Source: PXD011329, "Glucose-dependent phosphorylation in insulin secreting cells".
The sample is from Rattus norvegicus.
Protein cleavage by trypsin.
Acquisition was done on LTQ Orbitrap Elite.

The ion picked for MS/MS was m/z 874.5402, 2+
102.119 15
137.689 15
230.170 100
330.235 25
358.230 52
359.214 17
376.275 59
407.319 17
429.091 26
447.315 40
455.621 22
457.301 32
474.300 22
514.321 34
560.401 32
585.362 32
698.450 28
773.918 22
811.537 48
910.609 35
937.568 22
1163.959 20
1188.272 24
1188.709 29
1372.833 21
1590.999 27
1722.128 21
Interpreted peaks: [(376.275, "y1 +K[+229.1629]"), (447.315, "y2 +A"), (560.401, "y3 +I"), (937.568, "y6 +VYD"), (358.230, "b2 +[+229.1629]-GA"), (457.301, "b3 +V"), (514.321, "b4 +G"), (585.362, "b5 +A"), (698.450, "b6 +L"), (811.537, "b7 +L"), (910.609, "b8 +V"), (1188.709, "b10 +YD"), (1372.833, "y11-H2O"), (330.235, "a2"), (230.170, "whole tag")]
Peptide call: [+229.1629]-GAVGALLVYDIAK[+229.1629]
Confidence: 99%
Mods: a TMT 6/10/11-plex tag on the N-terminus and a TMT 6/10/11-plex tag on K13; Formula: C76[13C]8H140N16[15N]2O21; Theoretical neutral mass: 1747.0650 Da; Bond coverage: 10 of 12; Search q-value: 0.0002; Residues the ladder does not order: G1-A2, Y9-D10